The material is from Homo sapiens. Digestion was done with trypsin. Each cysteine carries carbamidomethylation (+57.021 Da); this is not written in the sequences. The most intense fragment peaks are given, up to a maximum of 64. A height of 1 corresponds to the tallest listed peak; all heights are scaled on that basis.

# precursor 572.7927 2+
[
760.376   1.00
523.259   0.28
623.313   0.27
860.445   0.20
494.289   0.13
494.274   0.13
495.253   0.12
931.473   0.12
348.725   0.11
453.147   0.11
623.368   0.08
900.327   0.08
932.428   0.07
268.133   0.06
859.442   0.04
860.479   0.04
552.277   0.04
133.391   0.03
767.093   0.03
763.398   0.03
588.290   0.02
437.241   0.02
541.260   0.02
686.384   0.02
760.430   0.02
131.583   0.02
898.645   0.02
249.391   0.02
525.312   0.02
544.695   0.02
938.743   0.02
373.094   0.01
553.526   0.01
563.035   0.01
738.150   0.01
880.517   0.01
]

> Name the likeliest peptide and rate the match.
VDAVHADVYR - 99%

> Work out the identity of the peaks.
268.133 is b(3)-H2O+ | 523.259 is y(9)++ | 552.277 is y(4)+ | 623.313 is y(5)+ | 760.376 is y(6)+ | 859.442 is y(7)+